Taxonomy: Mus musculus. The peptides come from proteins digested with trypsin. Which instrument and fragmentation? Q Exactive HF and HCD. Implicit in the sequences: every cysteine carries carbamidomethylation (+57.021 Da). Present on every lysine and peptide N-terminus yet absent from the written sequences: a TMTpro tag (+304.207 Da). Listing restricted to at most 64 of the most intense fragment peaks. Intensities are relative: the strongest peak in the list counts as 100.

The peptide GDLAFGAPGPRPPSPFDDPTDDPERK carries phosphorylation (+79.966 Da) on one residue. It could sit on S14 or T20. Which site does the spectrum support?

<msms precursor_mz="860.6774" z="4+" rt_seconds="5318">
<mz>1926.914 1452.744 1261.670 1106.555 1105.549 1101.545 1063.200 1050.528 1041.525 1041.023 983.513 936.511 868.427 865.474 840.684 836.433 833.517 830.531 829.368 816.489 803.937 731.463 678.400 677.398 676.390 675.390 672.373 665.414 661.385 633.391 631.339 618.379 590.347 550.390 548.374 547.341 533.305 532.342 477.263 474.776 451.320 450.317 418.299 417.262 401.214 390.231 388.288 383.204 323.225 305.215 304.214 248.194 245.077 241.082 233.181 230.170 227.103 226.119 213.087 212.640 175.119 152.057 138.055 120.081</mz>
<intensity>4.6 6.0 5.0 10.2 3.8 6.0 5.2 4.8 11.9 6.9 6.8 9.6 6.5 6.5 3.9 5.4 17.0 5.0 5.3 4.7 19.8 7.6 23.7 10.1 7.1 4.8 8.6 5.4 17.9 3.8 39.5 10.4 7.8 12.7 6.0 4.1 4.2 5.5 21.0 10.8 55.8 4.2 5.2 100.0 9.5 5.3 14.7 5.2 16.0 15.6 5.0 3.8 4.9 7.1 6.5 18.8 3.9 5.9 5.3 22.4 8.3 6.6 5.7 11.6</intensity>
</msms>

With the modification at S14, the peptide reads GDLAFGAPGPRPPS[Phospho]PFDDPTDDPERK. The site that agrees with y8++ at 631.339, y12++ at 868.427 and y8 at 1261.670 is S14 and not T20.

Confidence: 0.99
Fragment annotation:
m/z 120.081: imm F
m/z 213.087: int(DP)
m/z 226.119: int(GAP)
m/z 227.103: int(PE)
m/z 304.214: y2++
m/z 305.215: tag ion
m/z 383.204: int(PER)
m/z 417.262: y4++
m/z 451.320: y1
m/z 474.776: y5++
m/z 477.263: b2
m/z 590.347: b3
m/z 631.339: y8++
m/z 633.391: a4
m/z 661.385: b4
m/z 672.373: b11++
m/z 803.937: b14-H3PO4++
m/z 816.489: y4-NH3
m/z 833.517: y4
m/z 865.474: b6
m/z 868.427: y12++
m/z 936.511: b7
m/z 983.513: b17-H3PO4++
m/z 1041.023: b18-H3PO4++
m/z 1041.525: b18-H3PO4++ 13C
m/z 1261.670: y8